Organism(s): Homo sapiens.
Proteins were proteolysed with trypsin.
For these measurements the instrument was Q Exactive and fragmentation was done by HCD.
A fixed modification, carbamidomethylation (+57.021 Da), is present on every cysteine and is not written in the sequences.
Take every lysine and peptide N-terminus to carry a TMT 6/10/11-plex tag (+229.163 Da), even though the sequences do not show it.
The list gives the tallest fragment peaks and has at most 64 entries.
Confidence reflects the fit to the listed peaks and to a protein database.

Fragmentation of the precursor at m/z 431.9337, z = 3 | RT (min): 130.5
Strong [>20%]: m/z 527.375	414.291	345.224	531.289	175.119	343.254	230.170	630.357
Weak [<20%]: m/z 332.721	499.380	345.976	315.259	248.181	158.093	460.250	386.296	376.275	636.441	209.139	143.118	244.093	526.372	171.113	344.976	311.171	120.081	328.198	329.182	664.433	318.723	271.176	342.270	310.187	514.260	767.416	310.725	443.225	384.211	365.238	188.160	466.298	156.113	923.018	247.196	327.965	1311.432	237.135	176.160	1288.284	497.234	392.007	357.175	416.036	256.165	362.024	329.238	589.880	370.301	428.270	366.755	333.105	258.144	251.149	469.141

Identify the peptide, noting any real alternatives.
  IALHVADGLR (99%)

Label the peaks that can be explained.
143.12 internal VA-CO; 158.09 y(1)-NH3; 171.11 internal VA; 175.12 y(1); 209.14 internal HV-CO; 230.17 cleaved tag; 237.14 internal HV; 244.09 internal ADG; 251.15 internal LH; 271.18 y(2)-NH3; 315.26 a(1); 328.20 y(3)-NH3; 332.72 b(4)^2; 343.25 b(1); 345.22 y(3); 357.18 internal ADGL; 384.21 y(7)^2; 386.30 a(2); 414.29 b(2); 443.23 y(4)-NH3; 460.25 y(4); 499.38 a(3); 514.26 y(5)-NH3; 527.38 b(3); 531.29 y(5); 630.36 y(6); 636.44 a(4); 664.43 b(4); 767.42 y(7)

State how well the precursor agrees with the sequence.
The theoretical m/z is 431.9329, which gives an error of +1.9 ppm.

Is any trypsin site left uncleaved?
It has none.

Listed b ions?
b1, b2, b3 and b4.